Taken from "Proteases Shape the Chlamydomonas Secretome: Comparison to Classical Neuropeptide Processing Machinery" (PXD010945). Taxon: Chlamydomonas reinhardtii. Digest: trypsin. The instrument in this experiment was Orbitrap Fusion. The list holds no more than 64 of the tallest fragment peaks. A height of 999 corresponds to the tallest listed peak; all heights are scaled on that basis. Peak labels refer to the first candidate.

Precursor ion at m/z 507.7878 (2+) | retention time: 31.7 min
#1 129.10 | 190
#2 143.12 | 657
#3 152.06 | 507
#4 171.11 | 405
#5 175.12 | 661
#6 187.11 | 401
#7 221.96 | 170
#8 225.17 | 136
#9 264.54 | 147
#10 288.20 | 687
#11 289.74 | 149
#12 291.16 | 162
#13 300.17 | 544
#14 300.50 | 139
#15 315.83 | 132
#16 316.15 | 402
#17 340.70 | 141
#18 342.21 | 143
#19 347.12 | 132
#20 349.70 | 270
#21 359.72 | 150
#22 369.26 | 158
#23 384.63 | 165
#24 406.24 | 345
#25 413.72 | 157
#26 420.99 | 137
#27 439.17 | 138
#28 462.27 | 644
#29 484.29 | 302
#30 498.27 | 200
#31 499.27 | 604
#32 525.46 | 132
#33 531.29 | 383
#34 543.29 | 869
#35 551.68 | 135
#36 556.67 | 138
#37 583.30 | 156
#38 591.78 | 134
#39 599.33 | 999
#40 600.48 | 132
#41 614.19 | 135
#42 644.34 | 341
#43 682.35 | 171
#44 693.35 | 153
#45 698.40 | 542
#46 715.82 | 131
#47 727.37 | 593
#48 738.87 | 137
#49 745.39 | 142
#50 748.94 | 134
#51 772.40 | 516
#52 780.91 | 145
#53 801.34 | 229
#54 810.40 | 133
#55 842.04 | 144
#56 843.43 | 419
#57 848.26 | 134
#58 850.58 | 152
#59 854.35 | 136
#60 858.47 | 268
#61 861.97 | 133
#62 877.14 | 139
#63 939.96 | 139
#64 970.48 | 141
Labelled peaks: 175.12 is y1 +R | 288.20 is y2 +L | 531.29 is y4 +NE | 745.39 is y6 +VD | 858.47 is y7 +I | 369.26 is b3 +RIV | 484.29 is b4 +D | 727.37 is b6 +NE | 499.27 is precursor-NH3++
Interpretation: RIVDNELR - very high
Formula: C42H75N15O14; Mass error: -0.7 ppm; Cleavages seen: 6 of 7; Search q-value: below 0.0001; From protein: oligopeptidase A (CHLRE_13g572900v5, A0A2K3CZT0); Protein's organism: Chlamydomonas reinhardtii; Order not fixed by the main ion series: N5-E6
Looks chimeric with: GLAGATPSSPR (2+, m/z 507.27): 171.11 is b2 | 543.29 is y5 | 644.34 is y6 | 772.40 is y8 | 843.43 is y9